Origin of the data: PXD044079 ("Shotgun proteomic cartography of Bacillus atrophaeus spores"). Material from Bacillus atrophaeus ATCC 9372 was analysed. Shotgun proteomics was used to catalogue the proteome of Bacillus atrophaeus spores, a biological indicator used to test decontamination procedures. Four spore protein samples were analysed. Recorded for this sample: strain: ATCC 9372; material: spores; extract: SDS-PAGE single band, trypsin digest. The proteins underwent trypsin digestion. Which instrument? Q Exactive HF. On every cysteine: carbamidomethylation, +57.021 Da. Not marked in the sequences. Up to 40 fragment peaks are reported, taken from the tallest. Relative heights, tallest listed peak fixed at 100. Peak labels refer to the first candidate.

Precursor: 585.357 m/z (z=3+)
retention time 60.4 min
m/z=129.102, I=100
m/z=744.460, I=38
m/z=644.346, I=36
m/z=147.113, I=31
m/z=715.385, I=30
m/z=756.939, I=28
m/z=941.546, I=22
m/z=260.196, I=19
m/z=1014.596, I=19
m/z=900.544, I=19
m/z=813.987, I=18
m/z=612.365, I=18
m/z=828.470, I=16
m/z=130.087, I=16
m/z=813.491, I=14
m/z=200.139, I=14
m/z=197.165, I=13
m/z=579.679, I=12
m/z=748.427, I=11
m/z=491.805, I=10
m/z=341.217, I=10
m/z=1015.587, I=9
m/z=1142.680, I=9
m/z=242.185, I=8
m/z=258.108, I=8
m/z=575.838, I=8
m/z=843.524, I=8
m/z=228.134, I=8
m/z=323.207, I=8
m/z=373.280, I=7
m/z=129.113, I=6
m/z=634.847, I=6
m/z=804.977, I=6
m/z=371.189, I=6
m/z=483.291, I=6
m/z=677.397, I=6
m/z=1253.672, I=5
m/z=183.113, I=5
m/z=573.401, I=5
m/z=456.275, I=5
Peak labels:
147.113  y1+
260.196  y2+
373.280  y3+
573.401  y5+
744.460  y7+
843.524  y8+
900.544  y9+
1014.596  y10+
1142.680  y11+
756.939  y15++
813.491  y16++
242.185  b2+
612.365  b6+
456.275  b9++
634.847  b13++
129.102  y1-H2O+
130.087  y1-NH3+
748.427  y15-NH3++
804.977  y16-NH3++
579.679  precursor-NH3+++
258.108  int(AEG)
371.189  int(LAEG)
813.987  y16++ 13C
Assignment: KLAEGIKNGVGNSILIK
Chance of being right: 99%
Modifications: none
Formula: C78H140N22O23
Monoisotopic mass: 1753.0462 Da